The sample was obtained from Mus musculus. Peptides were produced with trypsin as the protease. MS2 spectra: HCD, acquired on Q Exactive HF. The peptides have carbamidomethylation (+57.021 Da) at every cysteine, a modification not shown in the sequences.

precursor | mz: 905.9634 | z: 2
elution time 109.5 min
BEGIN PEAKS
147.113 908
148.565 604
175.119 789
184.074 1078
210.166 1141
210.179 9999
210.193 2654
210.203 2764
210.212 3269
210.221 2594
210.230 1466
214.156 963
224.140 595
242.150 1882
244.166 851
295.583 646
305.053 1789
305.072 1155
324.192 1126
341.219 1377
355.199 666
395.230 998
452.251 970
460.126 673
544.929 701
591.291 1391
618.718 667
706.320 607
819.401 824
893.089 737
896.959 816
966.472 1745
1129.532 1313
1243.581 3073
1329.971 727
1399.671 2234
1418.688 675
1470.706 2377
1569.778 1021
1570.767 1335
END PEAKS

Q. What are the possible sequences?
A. QLVAGVNYFLDVEMGR, 0.99

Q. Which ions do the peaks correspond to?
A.
y_1 +R	175.119
y_5	591.291
y_6 +D	706.320
y_7 +L	819.401
y_8 +F	966.472
y_9 +Y	1129.532
y_10 +N	1243.581
y_12 +GV	1399.671
y_13 +A	1470.706
y_14 +V	1569.778
b_2 +QL	242.150
b_3 +V	341.219
b_2-H2O	224.140
b_3-NH3	324.192
b_4-NH3	395.230
b_5-NH3	452.251
a_2	214.156
p-H2O++	896.959

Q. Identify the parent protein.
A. Cystatin-C (Cst3, P21460), residues 75 to 90.

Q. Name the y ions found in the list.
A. y1, y5, y6, y7, y8, y9, y10, y12, y13 and y14.

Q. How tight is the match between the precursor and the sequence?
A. The computed m/z is 905.9615; the error is therefore +2.1 ppm.

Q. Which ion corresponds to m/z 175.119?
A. m/z: 175.119 | Ion: y_1 | Description: the last residue (R), charge 1+